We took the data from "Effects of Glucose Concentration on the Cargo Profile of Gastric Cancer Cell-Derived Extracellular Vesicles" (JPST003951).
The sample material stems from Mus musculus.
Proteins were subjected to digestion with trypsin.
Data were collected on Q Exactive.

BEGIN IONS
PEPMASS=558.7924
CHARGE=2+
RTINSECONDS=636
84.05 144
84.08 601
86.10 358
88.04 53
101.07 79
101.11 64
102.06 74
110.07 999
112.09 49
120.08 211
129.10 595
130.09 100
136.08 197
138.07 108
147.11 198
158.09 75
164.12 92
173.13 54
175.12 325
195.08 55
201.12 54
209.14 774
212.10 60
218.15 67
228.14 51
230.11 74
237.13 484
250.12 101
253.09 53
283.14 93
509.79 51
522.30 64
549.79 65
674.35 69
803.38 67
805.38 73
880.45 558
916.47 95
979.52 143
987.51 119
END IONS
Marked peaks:
175.12	y1 +R
522.30	y4 +FVT
880.45	y7 +TQE
979.52	y8 +V
237.13	b2 +HV
158.09	y1-17
209.14	a2
549.79	precursor-18^2
173.13	int. VT-28
201.12	int. VT
212.10	int. TQ-18
230.11	int. TQ
84.05	imm E-18
101.07	imm Q
102.06	imm E
110.07	imm H
112.09	imm R-17
120.08	imm F
Proposed peptides:
1. HVTQEFVTR | 0.99
Calculated mass: 1115.5724 Da; Mass error: -1.9 ppm; Intensity explained: 57%; Bond coverage: 4 of 8; Protein match: Integrin beta-4 (Itgb4, A2A863); Location: 1791-1799; Measured neutral mass: 1115.570 Da